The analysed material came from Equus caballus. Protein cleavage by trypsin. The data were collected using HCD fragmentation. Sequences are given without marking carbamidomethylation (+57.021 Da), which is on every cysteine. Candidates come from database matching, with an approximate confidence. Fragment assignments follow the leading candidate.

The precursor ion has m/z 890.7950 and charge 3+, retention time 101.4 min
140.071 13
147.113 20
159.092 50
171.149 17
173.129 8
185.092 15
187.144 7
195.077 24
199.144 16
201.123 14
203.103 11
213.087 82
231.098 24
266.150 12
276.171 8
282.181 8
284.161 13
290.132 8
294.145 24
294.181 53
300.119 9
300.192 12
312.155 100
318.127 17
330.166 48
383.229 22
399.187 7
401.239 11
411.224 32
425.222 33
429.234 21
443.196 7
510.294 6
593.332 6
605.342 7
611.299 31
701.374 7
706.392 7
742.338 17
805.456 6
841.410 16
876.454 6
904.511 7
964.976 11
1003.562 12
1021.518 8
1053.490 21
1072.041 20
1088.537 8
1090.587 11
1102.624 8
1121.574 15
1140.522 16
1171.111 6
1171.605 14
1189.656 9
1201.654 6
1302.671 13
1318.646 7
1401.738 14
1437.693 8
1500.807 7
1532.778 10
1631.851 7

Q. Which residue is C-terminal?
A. The residue is lysine (K).

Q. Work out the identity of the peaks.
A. 147.113 [y1], 159.092 [immonium W], 171.149 [int. VV-CO], 173.129 [int. TV-CO], 185.092 [int. SP], 199.144 [int. VV], 201.123 [int. TV], 203.103 [a2], 213.087 [b2-H2O], 231.098 [b2], 266.150 [int. VSP-H2O], 276.171 [y2-H2O], 282.181 [int. TVV-H2O], 284.161 [int. VSP], 290.132 [int. MW-CO], 294.181 [y2], 300.119 [int. SPD], 300.192 [int. TVV], 312.155 [b3-H2O], 318.127 [int. MW], 330.166 [b3], 399.187 [int. VSPD], 401.239 [a4], 411.224 [b4-H2O], 425.222 [y3], 429.234 [b4], 443.196 [int. PDVM], 510.294 [b5-H2O], 611.299 [y4], 742.338 [y5], 841.410 [y6], 964.976 [y16^2+], 1021.518 [y17^2+], 1053.490 [y8], 1072.041 [y18^2+], 1121.574 [y19^2+], 1140.522 [y9], 1171.111 [y20^2+], 1171.605 [y20^2+ iso1], 1437.693 [y12]

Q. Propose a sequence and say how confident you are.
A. ETVVVTLFSRTPTVSPDVMWMFK
Assignment confidence: 0.99
Next best: none

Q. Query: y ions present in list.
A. y1, y2, y3, y4, y5, y6, y8, y9, y12, y16, y17, y18, y19 and y20.

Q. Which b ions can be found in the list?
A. b2, b3 and b4.

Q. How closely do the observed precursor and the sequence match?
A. The error is +1.3 ppm relative to the theoretical m/z of 890.7938.